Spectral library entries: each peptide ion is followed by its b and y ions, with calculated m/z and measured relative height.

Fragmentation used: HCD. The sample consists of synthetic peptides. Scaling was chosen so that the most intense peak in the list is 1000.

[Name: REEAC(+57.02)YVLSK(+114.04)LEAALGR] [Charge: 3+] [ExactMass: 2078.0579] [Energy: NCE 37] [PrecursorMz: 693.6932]
  729.425 = 1000 [y7+]
  616.341 = 920 [y6+]
  809.325 = 760 [b6+]
  908.393 = 640 [b7+]
  646.261 = 590 [b5+]
  487.299 = 570 [y5+]
  1058.595 = 540 [y9+]
  1171.679 = 330 [y10+]
  1021.477 = 300 [b8+]
  416.262 = 210 [y4+]
  971.563 = 210 [y8+]
  1108.509 = 200 [b9+]
  232.140 = 140 [y2+]
  175.119 = 110 [y1+]
  486.231 = 110 [b4+]
  345.224 = 100 [y3+]
  415.194 = 70 [b3+]
  323.634 = 60 [b5++]
  529.801 = 40 [y9++]
  1270.748 = 40 [y11+]
  405.166 = 30 [b6++]
  454.700 = 20 [b7++]
  243.619 = 10 [b4++]
  286.151 = 10 [b2+]
  586.343 = 10 [y10++]
$$$$

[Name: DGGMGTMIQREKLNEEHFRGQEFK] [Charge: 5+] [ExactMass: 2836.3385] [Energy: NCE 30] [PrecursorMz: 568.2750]
  826.417 = 1000 [y20+++]
  230.077 = 893 [b3+]
  173.056 = 714 [b2+]
  773.727 = 679 [y18+++]
  294.181 = 571 [y2+]
  730.047 = 500 [y17+++]
  147.113 = 464 [y1+]
  692.352 = 464 [y16+++]
  710.834 = 250 [y11++]
  807.409 = 250 [y19+++]
  767.376 = 214 [y12++]
  524.770 = 179 [y8++]
  589.291 = 107 [y9++]
  653.812 = 71 [y10++]
  361.118 = 36 [b4+]
$$$$

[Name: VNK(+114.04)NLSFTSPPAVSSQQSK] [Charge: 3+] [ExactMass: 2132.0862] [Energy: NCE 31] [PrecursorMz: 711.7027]
  514.772 = 1000 [y10++]
  931.484 = 400 [y9+]
  1028.537 = 270 [y10+]
  466.246 = 150 [y9++]
  664.326 = 140 [y6+]
  834.432 = 90 [y8+]
  763.394 = 80 [y7+]
  1105.564 = 60 [b9+]
  577.294 = 50 [y5+]
  770.416 = 50 [b6+]
  1115.569 = 50 [y11+]
  214.119 = 30 [b2+]
  234.145 = 30 [y2+]
  570.299 = 30 [b4+]
  683.383 = 30 [b5+]
  917.484 = 30 [b7+]
  147.113 = 20 [y1+]
  362.203 = 20 [y3+]
  456.257 = 20 [b3+]
  490.262 = 20 [y4+]
  558.288 = 20 [y11++]
  1018.532 = 20 [b8+]
  553.285 = 10 [b9++]
  1216.617 = 10 [y12+]
$$$$

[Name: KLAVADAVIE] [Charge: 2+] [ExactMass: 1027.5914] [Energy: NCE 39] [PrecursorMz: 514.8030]
  148.060 = 1000 [y1+]
  669.393 = 660 [b7+]
  261.145 = 560 [y2+]
  768.461 = 430 [b8+]
  598.356 = 280 [b6+]
  412.292 = 150 [b4+]
  483.329 = 150 [b5+]
  313.223 = 110 [b3+]
  242.186 = 30 [b2+]
  881.545 = 20 [b9+]
$$$$

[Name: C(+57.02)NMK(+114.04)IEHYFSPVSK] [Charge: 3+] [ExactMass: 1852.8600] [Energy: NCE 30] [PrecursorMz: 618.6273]
  790.401 = 1000 [y12++]
  234.145 = 880 [y2+]
  724.880 = 830 [y11++]
  275.081 = 680 [b2+]
  664.366 = 650 [y6+]
  827.430 = 650 [y7+]
  430.266 = 520 [y4+]
  603.811 = 480 [y10++]
  847.422 = 440 [y13++]
  482.748 = 420 [y8++]
  147.113 = 390 [y1+]
  517.298 = 320 [y5+]
  712.808 = 230 [b10++]
  547.269 = 210 [y9++]
  406.121 = 180 [b3+]
  964.489 = 150 [y8+]
  1093.531 = 120 [y9+]
  761.343 = 110 [b5+]
  514.226 = 100 [b7++]
  890.386 = 90 [b6+]
  669.292 = 80 [b9++]
  810.869 = 70 [b12++]
  1206.615 = 70 [y10+]
  648.259 = 60 [b4+]
  1027.445 = 50 [b7+]
  333.213 = 40 [y3+]
  595.758 = 40 [b8++]
  1424.609 = 40 [b10+]
$$$$

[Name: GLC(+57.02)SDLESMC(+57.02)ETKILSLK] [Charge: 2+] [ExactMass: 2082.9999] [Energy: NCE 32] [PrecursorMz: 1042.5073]
  1309.685 = 1000 [y11+]
  1438.728 = 610 [y12+]
  347.229 = 540 [y3+]
  1091.613 = 530 [y9+]
  460.313 = 440 [y4+]
  331.143 = 430 [b3+]
  957.454 = 400 [y16++]
  1222.653 = 330 [y10+]
  147.113 = 320 [y1+]
  533.202 = 240 [b5+]
  1551.812 = 240 [y13+]
  260.197 = 220 [y2+]
  1753.871 = 220 [y15+]
  701.492 = 210 [y6+]
  573.397 = 190 [y5+]
  802.540 = 190 [y7+]
  646.286 = 160 [b6+]
  776.410 = 150 [y13++]
  1666.839 = 150 [y14+]
  171.113 = 140 [b2+]
  931.582 = 130 [y8+]
  775.329 = 120 [b7+]
  1624.702 = 110 [b14+]
  719.868 = 100 [y12++]
  833.923 = 100 [y14++]
  1737.786 = 80 [b15+]
  655.346 = 70 [y11++]
  862.361 = 70 [b8+]
$$$$

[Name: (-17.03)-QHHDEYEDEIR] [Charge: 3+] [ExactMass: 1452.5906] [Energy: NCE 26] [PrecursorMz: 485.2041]
  532.273 = 1000 [y4+]
  630.227 = 780 [b5+]
  661.315 = 570 [y5+]
  315.617 = 260 [b5++]
  288.203 = 250 [y2+]
  417.246 = 240 [y3+]
  793.290 = 240 [b6+]
  461.670 = 210 [b7++]
  501.184 = 200 [b4+]
  175.119 = 140 [y1+]
  397.149 = 110 [b6++]
  824.378 = 110 [y6+]
  519.183 = 80 [b8++]
  386.157 = 70 [b3+]
$$$$

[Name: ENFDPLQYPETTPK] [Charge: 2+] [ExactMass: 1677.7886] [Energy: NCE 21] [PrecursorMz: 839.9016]
  835.420 = 1000 [y7+]
  1173.615 = 950 [y10+]
  672.356 = 760 [y6+]
  587.311 = 660 [y10++]
  506.188 = 380 [b4+]
  844.384 = 310 [b7+]
  963.478 = 310 [y8+]
  244.093 = 250 [b2+]
  244.166 = 240 [y2+]
  1007.447 = 240 [b8+]
  1288.642 = 240 [y11+]
  718.359 = 180 [y12++]
  644.825 = 170 [y11++]
  391.161 = 130 [b3+]
  345.213 = 120 [y3+]
  716.325 = 120 [b6+]
  1435.710 = 120 [y12+]
  1076.562 = 70 [y9+]
  446.261 = 50 [y4+]
  603.241 = 30 [b5+]
  775.380 = 30 [y13++]
  575.304 = 20 [y5+]
  1334.590 = 20 [b11+]
  1233.542 = 10 [b10+]
$$$$

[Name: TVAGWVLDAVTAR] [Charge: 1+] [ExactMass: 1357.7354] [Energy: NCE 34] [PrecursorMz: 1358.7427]
  517.309 = 1000 [y5+]
  175.119 = 220 [y1+]
  515.261 = 90 [b5+]
  632.336 = 70 [y6+]
  614.330 = 60 [b6+]
  246.156 = 50 [y2+]
  347.204 = 50 [y3+]
  329.182 = 40 [b4+]
  913.478 = 40 [b9+]
  272.160 = 30 [b3+]
  1087.589 = 30 [y10+]
  201.123 = 20 [b2+]
  446.272 = 20 [y4+]
  727.414 = 20 [b7+]
  745.420 = 20 [y7+]
  842.441 = 20 [b8+]
  844.489 = 20 [y8+]
$$$$